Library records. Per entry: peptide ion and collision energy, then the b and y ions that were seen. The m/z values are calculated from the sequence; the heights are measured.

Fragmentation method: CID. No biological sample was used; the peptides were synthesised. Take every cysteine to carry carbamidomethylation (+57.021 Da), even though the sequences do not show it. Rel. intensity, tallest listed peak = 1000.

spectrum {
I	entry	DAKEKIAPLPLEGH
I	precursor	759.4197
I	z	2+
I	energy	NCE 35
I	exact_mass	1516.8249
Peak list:
213.10; 14 <y2> | 315.17; 45 <b3> | 342.14; 86 <y3> | 417.23; 3 <y8++> | 427.24; 36 <b8++> | 444.21; 236 <b4>
455.22; 29 <y4> | 532.31; 21 <b10++> | 537.82; 11 <y10++> | 552.28; 1000 <y5> | 572.30; 168 <b5> | 588.85; 17 <b11++>
602.34; 51 <y11++> | 653.37; 62 <b12++> | 665.36; 82 <y6> | 666.39; 265 <y12++> | 681.89; 47 <b13++> | 685.39; 398 <b6>
701.91; 521 <y13++> | 762.41; 83 <y7> | 833.45; 903 <y8> | 853.48; 42 <b8> | 946.54; 462 <y9> | 966.56; 533 <b9>
1063.61; 22 <b10> | 1074.63; 285 <y10> | 1176.70; 125 <b11> | 1203.67; 179 <y11> | 1305.74; 216 <b12> | 1331.77; 2 <y12>
1362.76; 230 <b13> | 1402.81; 1 <y13>
}

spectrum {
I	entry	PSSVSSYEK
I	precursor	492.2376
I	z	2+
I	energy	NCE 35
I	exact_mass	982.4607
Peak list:
147.11; 39 <y1> | 185.09; 195 <b2> | 272.12; 156 <b3> | 276.16; 35 <y2> | 307.15; 12 <y5++> | 356.68; 23 <y6++>
371.19; 113 <b4> | 400.20; 16 <y7++> | 439.22; 62 <y3> | 443.71; 28 <y8++> | 458.22; 37 <b5> | 526.25; 105 <y4>
545.26; 9 <b6> | 613.28; 564 <y5> | 708.32; 12 <b7> | 712.35; 241 <y6> | 799.38; 1000 <y7> | 837.36; 81 <b8>
886.42; 587 <y8>
}

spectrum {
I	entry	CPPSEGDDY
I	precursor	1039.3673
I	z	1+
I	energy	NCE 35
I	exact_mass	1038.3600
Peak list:
297.11; 2 <y2> | 355.14; 38 <b3> | 412.14; 8 <y3> | 442.18; 55 <b4> | 469.16; 10 <y4> | 571.22; 166 <b5>
598.20; 37 <y5> | 628.24; 43 <b6> | 685.23; 14 <y6> | 743.27; 219 <b7> | 782.28; 1000 <y7> | 858.29; 438 <b8>
879.34; 216 <y8>
}

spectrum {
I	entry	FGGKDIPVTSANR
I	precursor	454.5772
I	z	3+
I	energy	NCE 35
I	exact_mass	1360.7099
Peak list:
145.08; 2 <y2++> | 175.12; 7 <y1> | 205.10; 17 <b2> | 224.12; 49 <y4++> | 253.12; 1 <b5++> | 262.12; 3 <b3>
274.64; 353 <y5++> | 289.16; 76 <y2> | 309.67; 18 <b6++> | 324.18; 19 <y6++> | 358.19; 725 <b7++> | 360.20; 269 <y3>
372.70; 214 <y7++> | 390.21; 2 <b4> | 407.73; 1000 <b8++> | 429.25; 40 <y8++> | 447.23; 440 <y4> | 458.25; 4 <b9++>
486.76; 6 <y9++> | 501.77; 78 <b10++> | 505.24; 18 <b5> | 537.28; 27 <b11++> | 548.28; 950 <y5> | 579.32; 65 <y11++>
594.31; 6 <b12++> | 607.83; 53 <y12++> | 618.32; 151 <b6> | 647.35; 76 <y6> | 715.38; 10 <b7> | 744.40; 5 <y7>
814.45; 274 <b8> | 915.49; 25 <b9> | 1002.53; 1 <b10> | 1100.61; 1 <y10>
}

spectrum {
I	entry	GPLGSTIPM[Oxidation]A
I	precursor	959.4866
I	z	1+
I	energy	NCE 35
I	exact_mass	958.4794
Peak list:
268.17; 5 <b3> | 325.19; 26 <b4> | 334.14; 487 <y3> | 412.22; 38 <b5> | 447.23; 225 <y4> | 513.27; 40 <b6>
548.27; 9 <y5> | 626.35; 1000 <b7> | 635.31; 2 <y6> | 692.33; 23 <y7> | 723.40; 12 <b8> | 805.41; 16 <y8>
870.44; 81 <b9> | 902.47; 2 <y9>
}

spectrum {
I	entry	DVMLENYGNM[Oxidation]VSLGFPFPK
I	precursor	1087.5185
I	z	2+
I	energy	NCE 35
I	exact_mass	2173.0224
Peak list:
346.14; 44 <b3> | 391.23; 10 <y3> | 459.23; 42 <b4> | 488.29; 817 <y4> | 588.27; 93 <b5> | 635.36; 263 <y5>
692.38; 1000 <y6> | 702.31; 49 <b6> | 793.89; 47 <y14++> | 805.46; 351 <y7> | 858.41; 69 <y15++> | 865.38; 449 <b7>
892.49; 740 <y8> | 914.95; 102 <y16++> | 922.40; 42 <b8> | 980.47; 303 <y17++> | 991.56; 236 <y9> | 1030.01; 12 <y18++>
1036.44; 53 <b9> | 1138.60; 114 <y10> | 1183.48; 161 <b10> | 1252.64; 236 <y11> | 1282.54; 344 <b11> | 1309.66; 903 <y12>
1369.58; 180 <b12> | 1472.72; 331 <y13> | 1482.66; 348 <b13> | 1539.68; 179 <b14> | 1586.77; 277 <y14> | 1686.75; 495 <b15>
1715.81; 113 <y15> | 1783.80; 3 <b16> | 1828.89; 12 <y16> | 1930.87; 212 <b17>
}

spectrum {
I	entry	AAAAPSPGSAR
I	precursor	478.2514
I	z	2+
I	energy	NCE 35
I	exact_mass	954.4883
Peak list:
143.08; 26 <b2> | 175.12; 2 <y1> | 214.12; 205 <b3> | 244.13; 2 <y5++> | 246.16; 2 <y2> | 285.16; 377 <b4>
287.65; 2 <y6++> | 333.19; 2 <y3> | 336.18; 167 <y7++> | 371.70; 93 <y8++> | 382.21; 13 <b5> | 390.21; 2 <y4>
407.21; 88 <y9++> | 442.73; 5 <y10++> | 469.24; 75 <b6> | 487.26; 44 <y5> | 566.29; 1 <b7> | 574.29; 20 <y6>
623.31; 1 <b8> | 671.35; 1000 <y7> | 710.35; 3 <b9> | 742.38; 38 <y8> | 781.38; 2 <b10> | 813.42; 35 <y9>
884.46; 1 <y10>
}

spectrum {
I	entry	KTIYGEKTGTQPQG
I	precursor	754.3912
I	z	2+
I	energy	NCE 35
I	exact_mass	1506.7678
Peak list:
230.15; 11 <b2> | 301.15; 507 <y3> | 343.23; 34 <b3> | 429.21; 19 <y4> | 461.26; 8 <b8++> | 473.24; 5 <y9++>
506.30; 69 <b4> | 530.26; 9 <y5> | 540.29; 7 <b10++> | 563.32; 34 <b5> | 583.28; 21 <y11++> | 587.28; 32 <y6>
604.32; 29 <b11++> | 639.82; 19 <y12++> | 652.85; 86 <b12++> | 688.33; 98 <y7> | 690.34; 68 <y13++> | 692.36; 146 <b6>
716.88; 416 <b13++> | 816.42; 147 <y8> | 820.46; 124 <b7> | 921.50; 44 <b8> | 945.46; 80 <y9> | 978.53; 65 <b9>
1002.49; 335 <y10> | 1079.57; 159 <b10> | 1165.55; 258 <y11> | 1207.63; 1000 <b11> | 1278.63; 125 <y12> | 1304.68; 13 <b12>
1379.68; 131 <y13>
}

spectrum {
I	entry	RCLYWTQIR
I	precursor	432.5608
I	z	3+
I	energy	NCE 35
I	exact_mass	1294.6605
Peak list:
144.61; 4 <y2++> | 159.07; 126 <b2++> | 175.12; 169 <y1> | 208.63; 22 <y3++> | 259.16; 348 <y4++> | 288.20; 268 <y2>
297.15; 375 <b4++> | 317.14; 122 <b2> | 352.20; 724 <y5++> | 390.19; 1000 <b5++> | 416.26; 586 <y3> | 430.22; 39 <b3>
440.71; 318 <b6++> | 490.27; 62 <y7++> | 517.31; 720 <y4> | 561.28; 266 <b8++> | 570.29; 63 <y8++> | 593.29; 592 <b4>
703.39; 400 <y5> | 779.37; 153 <b5> | 866.45; 9 <y6> | 880.41; 16 <b6> | 979.54; 2 <y7>
}

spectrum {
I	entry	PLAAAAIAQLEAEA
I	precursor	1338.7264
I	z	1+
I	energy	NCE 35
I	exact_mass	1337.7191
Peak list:
424.26; 22 <b5> | 495.29; 51 <b6> | 608.38; 102 <b7> | 660.32; 4 <y6> | 679.41; 97 <b8> | 731.36; 6 <y7>
807.47; 180 <b9> | 844.44; 2 <y8> | 915.48; 7 <y9> | 920.56; 288 <b10> | 1049.60; 335 <b11> | 1120.64; 399 <b12>
1249.68; 1000 <b13>
}

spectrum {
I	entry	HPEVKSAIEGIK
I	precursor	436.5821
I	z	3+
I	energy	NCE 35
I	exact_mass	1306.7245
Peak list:
147.11; 35 <y1> | 159.11; 23 <y3++> | 223.63; 2 <y4++> | 232.12; 3 <b4++> | 235.12; 98 <b2> | 260.20; 12 <y2>
280.18; 18 <y5++> | 296.17; 22 <b5++> | 315.69; 13 <y6++> | 317.22; 90 <y3> | 339.68; 25 <b6++> | 359.21; 51 <y7++>
364.16; 128 <b3> | 375.20; 34 <b7++> | 423.26; 34 <y8++> | 446.26; 107 <y4> | 463.23; 139 <b4> | 472.79; 189 <y9++>
496.26; 38 <b9++> | 524.77; 284 <b10++> | 537.31; 32 <y10++> | 559.34; 192 <y5> | 581.32; 82 <b11++> | 585.84; 1000 <y11++>
591.32; 162 <b5> | 630.38; 126 <y6> | 678.36; 3 <b6> | 717.41; 225 <y7> | 749.39; 3 <b7> | 845.51; 14 <y8>
862.48; 3 <b8> | 944.58; 28 <y9> | 1048.54; 3 <b10> | 1073.62; 1 <y10>
}

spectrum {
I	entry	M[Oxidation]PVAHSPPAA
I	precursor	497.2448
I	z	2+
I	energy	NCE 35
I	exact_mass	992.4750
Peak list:
161.09; 17 <y2> | 245.10; 33 <b2> | 258.14; 48 <y3> | 290.15; 1 <y6++> | 320.15; 2 <b6++> | 344.16; 29 <b3>
355.20; 211 <y4> | 368.68; 51 <b7++> | 375.20; 12 <y8++> | 415.20; 49 <b4> | 417.20; 158 <b8++> | 442.23; 86 <y5>
452.72; 1000 <b9++> | 552.26; 66 <b5> | 579.29; 9 <y6> | 639.29; 133 <b6> | 650.33; 42 <y7> | 736.34; 32 <b7>
749.39; 45 <y8> | 833.40; 60 <b8> | 846.45; 24 <y9> | 904.43; 13 <b9>
}

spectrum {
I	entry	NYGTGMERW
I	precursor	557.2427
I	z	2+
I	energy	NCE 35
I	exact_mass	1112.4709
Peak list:
205.10; 75 <y1> | 278.11; 338 <b2> | 311.14; 1 <y4++> | 335.14; 87 <b3> | 361.20; 70 <y2> | 390.18; 52 <y6++>
436.18; 168 <b4> | 455.20; 64 <b8++> | 490.24; 122 <y3> | 493.20; 24 <b5> | 500.22; 203 <y8++> | 621.28; 75 <y4>
624.24; 24 <b6> | 678.30; 418 <y5> | 753.29; 21 <b7> | 779.35; 187 <y6> | 836.37; 1000 <y7> | 909.39; 169 <b8>
999.44; 5 <y8>
}

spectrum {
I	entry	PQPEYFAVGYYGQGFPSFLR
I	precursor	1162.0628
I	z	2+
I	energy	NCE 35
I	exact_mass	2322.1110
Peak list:
435.27; 18 <y3> | 452.21; 40 <b4> | 522.30; 15 <y4> | 586.30; 1 <y10++> | 615.28; 51 <b5> | 619.36; 403 <y5>
762.35; 82 <b6> | 766.42; 70 <y6> | 781.39; 3 <y14++> | 823.45; 191 <y7> | 833.38; 116 <b7> | 854.93; 3 <y15++>
932.45; 243 <b8> | 936.46; 10 <y16++> | 951.50; 67 <y8> | 989.47; 60 <b9> | 1000.98; 2 <y17++> | 1008.53; 329 <y9>
1152.54; 11 <b10> | 1171.59; 285 <y10> | 1315.60; 91 <b11> | 1334.65; 180 <y11> | 1372.62; 22 <b12> | 1391.67; 1000 <y12>
1490.74; 274 <y13> | 1500.68; 56 <b13> | 1557.70; 24 <b14> | 1561.78; 217 <y14> | 1704.77; 118 <b15> | 1708.85; 125 <y15>
1801.82; 3 <b16> | 1871.91; 48 <y16> | 1888.85; 4 <b17>
}